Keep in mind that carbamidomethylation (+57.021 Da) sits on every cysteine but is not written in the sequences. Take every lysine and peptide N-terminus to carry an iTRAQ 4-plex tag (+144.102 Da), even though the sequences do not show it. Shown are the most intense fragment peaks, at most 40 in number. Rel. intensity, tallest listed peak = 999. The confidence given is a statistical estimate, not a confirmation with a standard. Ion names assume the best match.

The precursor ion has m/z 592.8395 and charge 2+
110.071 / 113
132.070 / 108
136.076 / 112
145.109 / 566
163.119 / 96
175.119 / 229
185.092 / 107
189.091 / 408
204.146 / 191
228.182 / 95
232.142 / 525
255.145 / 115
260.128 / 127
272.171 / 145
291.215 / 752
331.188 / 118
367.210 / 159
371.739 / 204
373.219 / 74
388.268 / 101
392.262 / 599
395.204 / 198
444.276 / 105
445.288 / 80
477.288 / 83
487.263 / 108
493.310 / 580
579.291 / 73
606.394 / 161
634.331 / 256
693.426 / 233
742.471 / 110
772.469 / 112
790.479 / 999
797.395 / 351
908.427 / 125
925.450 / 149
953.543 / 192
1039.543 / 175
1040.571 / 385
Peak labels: y1 +K 291.22; y2 +T 392.26; y3 +T 493.31; y4 +L 606.39; y5 +S 693.43; y6 +P 790.48; y7 +Y 953.54; b1 +S 232.14; b2 +Y 395.20; b4 +PS 579.29; y6-H2O 772.47; a1 204.15; a2 367.21; PS internal 185.09; imm. Y 136.08; whole tag 145.11
Sequences that fit:
* SYPSLTTK (confident, 99%)
PTMs: only the fixed ones; Bond coverage: 7 of 7; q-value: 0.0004; Protein: 116 kDa U5 small nuclear ribonucleoprotein component (Eftud2, O08810); Taxon: Mus musculus; Order not fixed by the main ion series: none

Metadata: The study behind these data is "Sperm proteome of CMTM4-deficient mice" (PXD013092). The sample under study is from Mus musculus. Recorded for this sample: material: sperm; itraq mix: Cmtm4 knockout and wild type. Peptides were generated by digestion with trypsin. MS used: Q Exactive.